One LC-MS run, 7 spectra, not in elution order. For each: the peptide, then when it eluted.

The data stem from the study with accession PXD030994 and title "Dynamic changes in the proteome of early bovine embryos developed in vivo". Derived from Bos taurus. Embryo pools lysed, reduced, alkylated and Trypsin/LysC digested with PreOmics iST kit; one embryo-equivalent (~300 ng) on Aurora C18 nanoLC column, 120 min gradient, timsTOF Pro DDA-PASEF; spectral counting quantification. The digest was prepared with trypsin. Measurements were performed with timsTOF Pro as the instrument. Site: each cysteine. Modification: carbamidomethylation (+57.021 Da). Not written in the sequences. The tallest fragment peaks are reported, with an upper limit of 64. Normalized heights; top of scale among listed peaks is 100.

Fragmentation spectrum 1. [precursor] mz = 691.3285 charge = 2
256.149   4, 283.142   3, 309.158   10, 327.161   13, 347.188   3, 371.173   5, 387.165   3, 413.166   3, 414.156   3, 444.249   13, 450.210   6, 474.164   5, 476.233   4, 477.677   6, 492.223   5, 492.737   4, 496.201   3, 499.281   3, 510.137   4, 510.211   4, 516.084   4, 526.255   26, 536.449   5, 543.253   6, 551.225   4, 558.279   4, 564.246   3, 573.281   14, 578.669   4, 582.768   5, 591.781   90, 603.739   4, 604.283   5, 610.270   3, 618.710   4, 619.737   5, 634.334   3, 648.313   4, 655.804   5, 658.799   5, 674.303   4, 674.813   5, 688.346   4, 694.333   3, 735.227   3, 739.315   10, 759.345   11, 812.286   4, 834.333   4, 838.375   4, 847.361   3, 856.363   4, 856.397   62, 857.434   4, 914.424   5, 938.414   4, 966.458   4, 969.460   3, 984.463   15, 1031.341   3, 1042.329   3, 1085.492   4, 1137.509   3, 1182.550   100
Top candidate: AQPTQPADEPAEK
Probability correct: 99%
Other candidates: -
Labelled peaks: 327.161 int(QPT); 347.188 y3; 371.173 y7-H2O++; 444.249 y4; 492.737 y9++; 510.211 int(PADEP); 526.255 b5; 543.253 y10++; 573.281 y5; 582.768 y11-H2O++; 591.781 y11++; 655.804 y12++; 694.333 b7; 759.345 y7; 838.375 y8-H2O; 856.397 y8; 938.414 b9; 966.458 y9-H2O; 984.463 y9; 1085.492 y10; 1182.550 y11
Retention time: 9.9 min

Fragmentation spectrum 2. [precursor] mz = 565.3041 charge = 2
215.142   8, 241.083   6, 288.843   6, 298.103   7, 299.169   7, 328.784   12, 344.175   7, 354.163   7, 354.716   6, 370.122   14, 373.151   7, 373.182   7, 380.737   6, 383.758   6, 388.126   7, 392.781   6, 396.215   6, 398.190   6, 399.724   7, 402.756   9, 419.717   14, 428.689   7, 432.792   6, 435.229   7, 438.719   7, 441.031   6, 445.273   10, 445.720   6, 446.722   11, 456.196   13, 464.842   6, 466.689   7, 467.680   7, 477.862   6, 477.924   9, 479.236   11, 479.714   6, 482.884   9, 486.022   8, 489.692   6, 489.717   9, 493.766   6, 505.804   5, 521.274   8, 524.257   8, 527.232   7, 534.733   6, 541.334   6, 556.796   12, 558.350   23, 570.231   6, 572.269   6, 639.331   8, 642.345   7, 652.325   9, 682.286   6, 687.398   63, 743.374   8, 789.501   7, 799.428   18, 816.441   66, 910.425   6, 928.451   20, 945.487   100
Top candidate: ALEEELANLK
Probability correct: 99%
Other candidates: -
Labelled peaks: 299.169 int(LAN); 445.273 y4; 521.274 y9-NH3++; 541.334 y5-NH3; 556.796 precursor-NH3++; 558.350 y5; 687.398 y6; 816.441 y7; 928.451 y8-NH3; 945.487 y8
Retention time: 51.4 min

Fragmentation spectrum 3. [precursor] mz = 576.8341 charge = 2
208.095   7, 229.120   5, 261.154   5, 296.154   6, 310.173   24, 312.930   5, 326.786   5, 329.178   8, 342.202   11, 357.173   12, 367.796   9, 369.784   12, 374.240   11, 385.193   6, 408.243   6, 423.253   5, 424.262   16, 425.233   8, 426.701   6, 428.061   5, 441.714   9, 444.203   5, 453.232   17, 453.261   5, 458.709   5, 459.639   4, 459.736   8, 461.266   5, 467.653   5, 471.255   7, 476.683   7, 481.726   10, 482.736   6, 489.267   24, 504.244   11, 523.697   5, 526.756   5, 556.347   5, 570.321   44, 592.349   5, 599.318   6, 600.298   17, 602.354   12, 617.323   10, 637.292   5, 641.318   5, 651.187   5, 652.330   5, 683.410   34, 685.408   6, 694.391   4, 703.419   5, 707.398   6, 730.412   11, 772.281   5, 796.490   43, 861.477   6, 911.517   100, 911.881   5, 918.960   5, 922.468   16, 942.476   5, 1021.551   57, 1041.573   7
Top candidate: IQDILFLYK
Probability correct: 99%
Other candidates: -
Labelled peaks: 310.173 y2; 329.178 a3; 342.202 y5++; 357.173 b3; 374.240 int(ILF); 423.253 y3; 453.232 b4-NH3; 489.267 int(DILF); 570.321 y4; 683.410 y5; 730.412 b6; 796.490 y6; 911.517 y7; 1021.551 y8-H2O
Retention time: 75.0 min

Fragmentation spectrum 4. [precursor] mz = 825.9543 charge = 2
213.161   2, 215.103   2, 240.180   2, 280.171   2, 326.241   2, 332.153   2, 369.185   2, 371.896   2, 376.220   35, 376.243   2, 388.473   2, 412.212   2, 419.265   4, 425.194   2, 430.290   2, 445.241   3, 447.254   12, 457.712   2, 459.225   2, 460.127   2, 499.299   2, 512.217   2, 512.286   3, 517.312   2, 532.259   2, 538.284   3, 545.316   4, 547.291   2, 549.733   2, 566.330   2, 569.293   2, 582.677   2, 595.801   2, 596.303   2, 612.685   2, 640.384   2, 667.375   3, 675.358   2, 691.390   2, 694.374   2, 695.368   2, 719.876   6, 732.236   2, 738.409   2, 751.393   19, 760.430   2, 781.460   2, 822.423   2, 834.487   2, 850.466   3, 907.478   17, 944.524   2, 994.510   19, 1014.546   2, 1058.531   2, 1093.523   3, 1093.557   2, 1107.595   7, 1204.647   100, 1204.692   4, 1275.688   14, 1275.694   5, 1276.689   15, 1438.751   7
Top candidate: LVYAPLSGVGGVLYDK
Probability correct: 99%
Other candidates: -
Labelled peaks: 213.161 b2; 376.220 b3; 419.265 a4; 425.194 y3; 445.241 y9-H2O++; 447.254 b4; 538.284 y4; 694.374 y6; 719.876 y14++; 751.393 y7; 850.466 y8; 907.478 y9; 994.510 y10; 1014.546 b11; 1107.595 y11; 1204.647 y12; 1275.694 y13; 1438.751 y14
Retention time: 77.3 min

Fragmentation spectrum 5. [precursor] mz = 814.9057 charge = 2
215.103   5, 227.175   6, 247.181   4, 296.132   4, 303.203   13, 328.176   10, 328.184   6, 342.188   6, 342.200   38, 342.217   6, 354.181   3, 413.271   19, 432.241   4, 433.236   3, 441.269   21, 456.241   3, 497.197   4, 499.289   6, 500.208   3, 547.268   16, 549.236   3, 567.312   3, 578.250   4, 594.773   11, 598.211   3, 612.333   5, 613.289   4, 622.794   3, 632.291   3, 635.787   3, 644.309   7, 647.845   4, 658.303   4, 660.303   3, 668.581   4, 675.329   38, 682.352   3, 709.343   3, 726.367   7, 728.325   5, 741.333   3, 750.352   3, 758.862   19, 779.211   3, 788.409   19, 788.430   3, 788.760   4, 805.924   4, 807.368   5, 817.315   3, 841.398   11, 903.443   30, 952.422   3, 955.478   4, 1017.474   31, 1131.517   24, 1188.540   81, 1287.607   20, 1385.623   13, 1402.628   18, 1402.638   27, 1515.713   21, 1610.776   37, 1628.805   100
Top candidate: ILDVGNNDIQDEGVK
Probability correct: 99%
Other candidates: -
Labelled peaks: 215.103 int(DV); 227.175 b2; 303.203 y3; 328.184 int(LDV); 342.200 b3; 413.271 a4; 432.241 y4; 441.269 b4; 547.268 y5; 594.773 y11++; 612.333 b6; 635.787 y12-NH3++; 644.309 y12++; 658.303 y6-NH3; 675.329 y6; 709.343 b7-NH3; 726.367 b7; 788.409 y7; 841.398 b8; 903.443 y8; 1017.474 y9; 1131.517 y10; 1188.540 y11; 1287.607 y12; 1385.623 y13-NH3; 1402.638 y13; 1515.713 y14; 1628.805 precursor
Retention time: 47.1 min

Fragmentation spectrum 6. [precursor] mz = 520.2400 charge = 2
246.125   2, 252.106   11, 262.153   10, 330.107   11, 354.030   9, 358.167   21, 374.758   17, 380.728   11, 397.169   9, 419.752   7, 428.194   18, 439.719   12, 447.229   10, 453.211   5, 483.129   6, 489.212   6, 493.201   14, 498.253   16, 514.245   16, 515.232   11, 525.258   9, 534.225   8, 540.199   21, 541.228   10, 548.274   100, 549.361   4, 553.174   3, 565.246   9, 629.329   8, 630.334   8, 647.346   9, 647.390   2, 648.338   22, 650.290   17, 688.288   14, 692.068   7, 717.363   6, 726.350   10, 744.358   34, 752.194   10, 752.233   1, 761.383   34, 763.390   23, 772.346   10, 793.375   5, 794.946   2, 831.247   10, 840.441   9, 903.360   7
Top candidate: DYNVTANSR
Probability correct: 99%
Other candidates: -
Labelled peaks: 262.153 y2; 447.229 y4; 548.274 y5; 629.329 y6-H2O; 647.346 y6; 744.358 y7-NH3; 761.383 y7
Retention time: 11.8 min

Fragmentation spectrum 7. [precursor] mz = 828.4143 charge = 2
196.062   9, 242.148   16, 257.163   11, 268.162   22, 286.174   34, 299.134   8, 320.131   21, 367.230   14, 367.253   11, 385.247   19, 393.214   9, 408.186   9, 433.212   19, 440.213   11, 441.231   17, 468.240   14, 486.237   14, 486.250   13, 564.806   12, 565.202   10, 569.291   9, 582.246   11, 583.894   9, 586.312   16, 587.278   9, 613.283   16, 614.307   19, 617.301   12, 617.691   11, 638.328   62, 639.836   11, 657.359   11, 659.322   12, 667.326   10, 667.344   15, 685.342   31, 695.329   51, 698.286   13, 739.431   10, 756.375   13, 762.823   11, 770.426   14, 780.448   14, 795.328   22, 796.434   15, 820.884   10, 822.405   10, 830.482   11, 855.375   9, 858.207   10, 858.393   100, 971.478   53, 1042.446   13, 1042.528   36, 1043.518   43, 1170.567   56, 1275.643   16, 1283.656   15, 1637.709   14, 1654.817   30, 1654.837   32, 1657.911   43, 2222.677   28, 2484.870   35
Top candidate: GSLDLQALYLDEYR
Probability correct: 99%
Other candidates: -
Labelled peaks: 468.240 b5-H2O; 486.237 y7++; 486.250 b5; 582.246 y4; 586.312 a6; 614.307 b6; 667.344 b7-H2O; 685.342 b7; 695.329 y5; 756.375 y12++; 858.393 y6; 971.478 y7; 1042.528 y8; 1170.567 y9; 1283.656 y10
Retention time: 78.5 min